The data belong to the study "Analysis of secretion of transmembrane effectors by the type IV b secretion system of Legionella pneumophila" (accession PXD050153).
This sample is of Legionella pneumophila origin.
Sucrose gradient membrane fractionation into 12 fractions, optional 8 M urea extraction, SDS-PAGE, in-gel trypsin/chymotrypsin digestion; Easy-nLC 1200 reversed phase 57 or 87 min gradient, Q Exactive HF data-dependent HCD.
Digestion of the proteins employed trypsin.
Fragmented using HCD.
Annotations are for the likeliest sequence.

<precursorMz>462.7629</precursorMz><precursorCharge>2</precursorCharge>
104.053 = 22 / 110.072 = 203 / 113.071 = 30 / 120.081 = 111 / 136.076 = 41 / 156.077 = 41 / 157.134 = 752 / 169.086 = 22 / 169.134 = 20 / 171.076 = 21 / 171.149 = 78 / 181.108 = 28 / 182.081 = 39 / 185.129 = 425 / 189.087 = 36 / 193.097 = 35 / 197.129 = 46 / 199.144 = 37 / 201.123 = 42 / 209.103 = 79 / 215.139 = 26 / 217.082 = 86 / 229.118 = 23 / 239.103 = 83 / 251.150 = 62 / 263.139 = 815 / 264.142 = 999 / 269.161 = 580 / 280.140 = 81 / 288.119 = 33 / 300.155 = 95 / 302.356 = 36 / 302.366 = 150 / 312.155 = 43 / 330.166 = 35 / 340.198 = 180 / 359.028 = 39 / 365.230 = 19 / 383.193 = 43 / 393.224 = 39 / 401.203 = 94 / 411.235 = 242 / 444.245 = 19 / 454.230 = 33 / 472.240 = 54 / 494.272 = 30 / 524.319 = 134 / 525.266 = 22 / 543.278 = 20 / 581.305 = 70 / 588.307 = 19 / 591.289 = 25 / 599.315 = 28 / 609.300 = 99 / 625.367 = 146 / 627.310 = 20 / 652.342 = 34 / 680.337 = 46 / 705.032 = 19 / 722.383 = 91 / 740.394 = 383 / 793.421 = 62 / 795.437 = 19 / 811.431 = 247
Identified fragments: [(110.072, "immonium H"), (157.134, "a_2"), (181.108, "int. AH-CO"), (185.129, "b_2"), (189.087, "int. DT-CO"), (197.129, "int. TI-H2O"), (209.103, "int. AH"), (215.139, "int. TI"), (217.082, "int. DT"), (251.150, "y_2-H2O"), (269.161, "y_2"), (280.140, "int. AAH"), (288.119, "int. ADT"), (300.155, "b_3"), (312.155, "int. DTI-H2O"), (330.166, "int. DTI"), (340.198, "y_3"), (383.193, "b_4-H2O"), (393.224, "y_4-H2O"), (401.203, "b_4"), (411.235, "y_4"), (524.319, "y_5"), (625.367, "y_6"), (722.383, "y_7-H2O"), (740.394, "y_7"), (793.421, "b_8"), (811.431, "y_8")]
Proposed sequence: LADTIAAHL 99%
Modified residues: none; Elemental formula: C41H69N11O13; Calculated mass: 923.5076 Da; Precursor mass error: +3.9 ppm; Explained intensity: 57%; Bonds covered: 8 of 8; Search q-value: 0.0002; From protein: Lon protease (lon, A0A128JGR0); Protein positions: 174-182; Taxon: Legionella pneumophila; Neutral mass: 923.511 Da; Peptide ends: one end was not made by the enzyme; Residues the ladder does not order: none